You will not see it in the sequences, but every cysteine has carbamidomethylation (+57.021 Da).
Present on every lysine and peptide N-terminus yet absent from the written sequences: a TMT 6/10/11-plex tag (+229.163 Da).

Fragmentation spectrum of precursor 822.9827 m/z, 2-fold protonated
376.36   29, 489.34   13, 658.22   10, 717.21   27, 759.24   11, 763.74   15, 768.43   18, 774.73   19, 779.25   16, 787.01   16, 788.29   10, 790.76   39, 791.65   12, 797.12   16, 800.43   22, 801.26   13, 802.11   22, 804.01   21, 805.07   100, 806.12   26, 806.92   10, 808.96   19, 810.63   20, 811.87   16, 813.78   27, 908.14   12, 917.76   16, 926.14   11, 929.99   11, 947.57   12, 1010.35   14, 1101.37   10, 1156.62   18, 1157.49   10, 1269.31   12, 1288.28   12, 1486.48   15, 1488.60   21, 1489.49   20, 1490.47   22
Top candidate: QQLEAEVELK (confidence 90%)
Modifications: only the fixed ones | Monoisotopic mass: 1643.9500 Da | Mass error: +0.5 ppm | Matched intensity: 11% | Protein match: Calmodulin-regulated spectrin-associated protein 1 (CAMSAP1, Q5T5Y3) | Position in protein: 1306-1315 | Organism: Homo sapiens | Neutral mass: 1643.951 Da | Stretches of unproven order: Q1-E4, A5-E8
Identified fragments: 376.36 y1, 489.34 y2, 917.76 y6, 1156.62 b8, 1157.49 b8 M+1

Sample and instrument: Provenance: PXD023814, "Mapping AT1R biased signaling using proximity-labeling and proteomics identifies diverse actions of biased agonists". The specimen is from Homo sapiens. The study maps proteins near the angiotensin II type 1 receptor (AT1R) after stimulation with six ligands of different bias (full agonist, partial agonist, G protein-biased and beta-arrestin-biased agonists) at 90 s, 10 min and 60 min, using APEX peroxidase proximity labeling in receptor-overexpressing cells. Biotinylated proteins were enriched and quantified by multiplexed TMT proteomics, with four independent experiments per time point. Recorded for this sample: material: cells (streptavidin-enriched proximity-labeled proteins); genotype: doxycycline-inducible AT1R-APEX overexpression; extract: biotin-streptavidin enrichment; method: TMT multiplexed labeling, Orbitrap. Digestion of the proteins employed trypsin. Acquired with CID fragmentation. Fragment masses are of low resolution, good to about 0.5 m/z.